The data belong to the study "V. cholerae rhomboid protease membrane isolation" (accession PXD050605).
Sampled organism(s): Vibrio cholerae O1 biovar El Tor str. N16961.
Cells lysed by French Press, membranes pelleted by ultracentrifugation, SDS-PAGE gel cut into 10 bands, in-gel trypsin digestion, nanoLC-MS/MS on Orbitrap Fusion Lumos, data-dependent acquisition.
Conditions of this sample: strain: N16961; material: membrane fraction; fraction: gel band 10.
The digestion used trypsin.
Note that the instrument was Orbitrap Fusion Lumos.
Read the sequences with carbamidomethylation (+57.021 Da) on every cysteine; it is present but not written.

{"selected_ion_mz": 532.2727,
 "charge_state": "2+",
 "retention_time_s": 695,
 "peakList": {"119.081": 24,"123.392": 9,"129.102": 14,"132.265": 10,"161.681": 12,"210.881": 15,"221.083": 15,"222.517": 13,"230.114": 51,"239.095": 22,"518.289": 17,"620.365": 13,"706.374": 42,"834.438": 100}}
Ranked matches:
1. TQQSTTEIR	0.90
Mods: none
Theoretical neutral mass: 1062.5306 Da
Error: +0.3 ppm
Intensity explained: 59%
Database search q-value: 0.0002
Neutral mass: 1062.531 Da
Stretches of unproven order: T1-Q2, S4-T5, T6-R9
What each peak is: 230.114 -> b2, 518.289 -> y4, 706.374 -> y6, 834.438 -> y7